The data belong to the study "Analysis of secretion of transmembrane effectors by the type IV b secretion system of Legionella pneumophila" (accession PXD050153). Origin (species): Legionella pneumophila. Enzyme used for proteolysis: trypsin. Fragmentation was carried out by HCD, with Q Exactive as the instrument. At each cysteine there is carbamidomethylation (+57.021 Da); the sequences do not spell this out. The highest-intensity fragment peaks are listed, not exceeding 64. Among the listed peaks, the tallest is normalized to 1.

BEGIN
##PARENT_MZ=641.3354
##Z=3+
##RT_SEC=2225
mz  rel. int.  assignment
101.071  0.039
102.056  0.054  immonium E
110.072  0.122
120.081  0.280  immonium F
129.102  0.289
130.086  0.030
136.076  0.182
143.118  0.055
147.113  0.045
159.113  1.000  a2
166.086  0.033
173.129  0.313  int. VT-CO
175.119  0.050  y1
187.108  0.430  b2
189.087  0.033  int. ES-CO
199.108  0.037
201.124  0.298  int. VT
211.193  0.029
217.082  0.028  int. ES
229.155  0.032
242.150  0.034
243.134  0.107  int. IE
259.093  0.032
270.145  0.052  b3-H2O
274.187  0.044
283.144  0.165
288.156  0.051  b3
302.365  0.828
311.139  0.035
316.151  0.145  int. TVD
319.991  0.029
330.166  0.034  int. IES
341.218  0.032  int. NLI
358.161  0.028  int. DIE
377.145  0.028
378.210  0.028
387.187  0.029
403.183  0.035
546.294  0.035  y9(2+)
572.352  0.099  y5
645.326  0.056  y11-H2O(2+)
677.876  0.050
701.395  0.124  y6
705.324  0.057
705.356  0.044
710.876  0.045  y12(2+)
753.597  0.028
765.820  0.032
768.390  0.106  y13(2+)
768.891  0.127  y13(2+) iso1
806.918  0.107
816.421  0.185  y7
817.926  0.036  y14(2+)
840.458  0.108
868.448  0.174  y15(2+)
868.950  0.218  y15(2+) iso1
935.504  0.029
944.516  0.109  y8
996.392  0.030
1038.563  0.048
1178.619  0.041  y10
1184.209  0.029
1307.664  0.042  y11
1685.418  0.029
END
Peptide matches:
1) SVTVDIESFKDEGNLIR, 0.99
PTMs: none | Formula: C83H136N22O30 | Theoretical neutral mass: 1920.9793 Da | Mass error: +2.7 ppm | Protein's organism: Legionella pneumophila | Peptide ends: one end was not made by the enzyme | Order taken from the database: S1-V2, G13-I16